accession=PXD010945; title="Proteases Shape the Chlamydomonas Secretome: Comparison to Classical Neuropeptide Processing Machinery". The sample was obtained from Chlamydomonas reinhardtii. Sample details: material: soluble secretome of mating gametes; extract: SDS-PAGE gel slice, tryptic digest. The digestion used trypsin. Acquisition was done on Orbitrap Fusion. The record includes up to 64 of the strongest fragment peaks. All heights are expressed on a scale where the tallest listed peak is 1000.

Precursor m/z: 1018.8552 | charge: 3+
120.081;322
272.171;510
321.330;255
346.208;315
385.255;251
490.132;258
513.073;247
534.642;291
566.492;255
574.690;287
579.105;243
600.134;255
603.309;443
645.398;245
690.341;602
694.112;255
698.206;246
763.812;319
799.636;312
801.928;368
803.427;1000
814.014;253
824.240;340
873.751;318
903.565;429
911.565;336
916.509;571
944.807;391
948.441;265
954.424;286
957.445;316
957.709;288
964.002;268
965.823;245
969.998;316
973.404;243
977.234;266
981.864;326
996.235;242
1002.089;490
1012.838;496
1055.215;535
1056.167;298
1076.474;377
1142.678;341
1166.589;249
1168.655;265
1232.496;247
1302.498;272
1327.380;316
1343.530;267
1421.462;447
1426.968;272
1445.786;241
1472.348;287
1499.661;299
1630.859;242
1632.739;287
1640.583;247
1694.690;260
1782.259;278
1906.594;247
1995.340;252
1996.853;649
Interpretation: TDGTLGEVFEQISSSDFVILLISDAAQAK, 0.60
Neutral mass: 3053.544 Da
Peak assignments: {"y3 +QAK": 346.208, "y6 +DAA": 603.309, "y7 +S": 690.341, "y8 +I": 803.427, "y9 +L": 916.509, "y11 +IL": 1142.678, "imm. F": 120.081}